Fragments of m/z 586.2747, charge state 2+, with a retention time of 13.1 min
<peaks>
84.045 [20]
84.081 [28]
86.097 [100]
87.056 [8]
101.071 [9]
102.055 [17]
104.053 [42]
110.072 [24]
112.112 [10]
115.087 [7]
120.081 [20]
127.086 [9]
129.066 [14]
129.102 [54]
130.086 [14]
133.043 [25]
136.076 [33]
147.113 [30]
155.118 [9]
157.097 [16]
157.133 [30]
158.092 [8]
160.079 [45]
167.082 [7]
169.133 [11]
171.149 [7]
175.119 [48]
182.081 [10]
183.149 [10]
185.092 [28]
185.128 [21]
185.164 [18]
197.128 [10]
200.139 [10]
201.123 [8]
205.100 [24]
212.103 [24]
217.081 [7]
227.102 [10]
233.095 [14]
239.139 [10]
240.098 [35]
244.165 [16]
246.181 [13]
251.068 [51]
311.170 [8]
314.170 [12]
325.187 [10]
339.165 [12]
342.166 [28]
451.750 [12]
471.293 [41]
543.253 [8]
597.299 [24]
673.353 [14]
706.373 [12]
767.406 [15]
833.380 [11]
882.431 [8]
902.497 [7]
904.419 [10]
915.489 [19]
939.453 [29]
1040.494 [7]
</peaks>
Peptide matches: {"MTGN[+0.9840]GLSATYR": "99%"}
Modifications: deamidation on N4
Chemical formula: C48H78N14O18S
Mass error: +0.8 ppm
Bonds covered: 6 of 10
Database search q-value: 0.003
Residues whose order the peaks leave open: G5-L6, S7-Y10
Assigned peaks: immonium L/I at 86.097, y1 at 175.119, immonium M at 104.053, immonium Y at 136.076, y9 at 939.453, a2 at 205.100, y5 at 597.299, y7 at 767.406, b2 at 233.095, y8 at 882.431, y1-NH3 at 158.092, y10 at 1040.494

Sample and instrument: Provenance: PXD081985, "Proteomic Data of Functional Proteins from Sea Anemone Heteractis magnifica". Tissue lysed in urea buffer with protease inhibitors, 10 kDa ultrafiltration, TCEP reduction, iodoacetamide alkylation, acetone precipitation, trypsin digestion, C18 desalting; Easy-nanoLC 1200 with Q Exactive Plus, positive mode, HCD data-dependent acquisition. Conditions of this sample: organism: Heteractis magnifica; material: tentacle tissue. enzyme=trypsin. Fragmentation: HCD.